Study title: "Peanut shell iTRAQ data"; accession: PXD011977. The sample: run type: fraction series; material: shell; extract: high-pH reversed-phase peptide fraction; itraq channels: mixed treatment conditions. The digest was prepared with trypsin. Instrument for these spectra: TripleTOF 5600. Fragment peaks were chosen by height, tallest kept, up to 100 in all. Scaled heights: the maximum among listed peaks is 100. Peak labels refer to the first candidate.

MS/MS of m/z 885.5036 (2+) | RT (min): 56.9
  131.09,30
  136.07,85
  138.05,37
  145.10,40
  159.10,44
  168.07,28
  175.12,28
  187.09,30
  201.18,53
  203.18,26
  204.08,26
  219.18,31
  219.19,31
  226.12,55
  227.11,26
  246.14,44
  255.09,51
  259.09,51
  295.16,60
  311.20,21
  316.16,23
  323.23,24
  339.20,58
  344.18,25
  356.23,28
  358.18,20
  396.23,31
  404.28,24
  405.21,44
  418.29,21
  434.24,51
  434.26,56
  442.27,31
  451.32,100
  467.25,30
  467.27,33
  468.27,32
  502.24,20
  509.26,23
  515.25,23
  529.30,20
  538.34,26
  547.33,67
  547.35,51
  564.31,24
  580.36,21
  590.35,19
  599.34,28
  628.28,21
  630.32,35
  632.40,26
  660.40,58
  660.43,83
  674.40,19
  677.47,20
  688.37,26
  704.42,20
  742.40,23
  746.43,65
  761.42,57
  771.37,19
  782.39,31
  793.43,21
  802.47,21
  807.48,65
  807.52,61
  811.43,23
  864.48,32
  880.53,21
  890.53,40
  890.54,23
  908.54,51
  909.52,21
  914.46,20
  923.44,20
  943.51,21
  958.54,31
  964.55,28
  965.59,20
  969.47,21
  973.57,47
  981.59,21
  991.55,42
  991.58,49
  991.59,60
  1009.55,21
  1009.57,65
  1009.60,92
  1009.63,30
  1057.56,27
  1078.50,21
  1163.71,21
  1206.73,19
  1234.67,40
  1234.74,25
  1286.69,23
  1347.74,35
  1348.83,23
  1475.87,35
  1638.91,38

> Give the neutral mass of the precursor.
The value is 1768.993 Da, the product of (m/z − 1.00728) and 2.

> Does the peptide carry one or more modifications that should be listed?
Yes. On the peptide: an iTRAQ 8-plex tag on the N-terminus.

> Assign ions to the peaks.
295.16 y2 +YL | 761.42 y7 | 434.26 b1 +[iTRAQ8plex]-E | 660.43 b3 +LL | 807.48 b4 +F | 908.54 b5 +T | 1009.60 b6 +T | 1234.67 b9 +PGA | 1475.87 b11 +LQ | 1638.91 b12 +Y | 405.21 y3-H2O | 890.53 b5-H2O | 991.58 b6-H2O | 981.59 a6 | 339.20 internal PGAL | 136.07 imm(Y)

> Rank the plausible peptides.
[iTRAQ8plex]-ELLFTTPGALQYL, 99%